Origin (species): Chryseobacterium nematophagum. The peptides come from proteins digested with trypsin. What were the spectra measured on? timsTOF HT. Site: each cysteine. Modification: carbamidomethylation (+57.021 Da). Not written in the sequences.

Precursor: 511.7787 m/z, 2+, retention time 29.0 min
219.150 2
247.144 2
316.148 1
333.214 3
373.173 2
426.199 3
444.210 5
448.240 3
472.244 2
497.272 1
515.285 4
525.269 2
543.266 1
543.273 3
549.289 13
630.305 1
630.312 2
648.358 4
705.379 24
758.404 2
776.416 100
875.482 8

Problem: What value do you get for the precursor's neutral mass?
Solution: (m/z − 1.00728) × 2 = 1021.543 Da.

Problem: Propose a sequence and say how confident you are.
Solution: FVAGVTDVSK, 99%

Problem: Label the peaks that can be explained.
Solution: {"a2": 219.15, "b2": 247.14, "VTD internal": 316.15, "y3": 333.21, "GVTD internal": 373.17, "y4": 448.24, "y5": 549.29, "y6": 648.36, "y7": 705.38, "y8-H2O": 758.40, "y8": 776.42, "y9": 875.48}

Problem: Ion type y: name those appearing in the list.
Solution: y3, y4, y5, y6, y7, y8 and y9.

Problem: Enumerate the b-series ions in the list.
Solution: b2.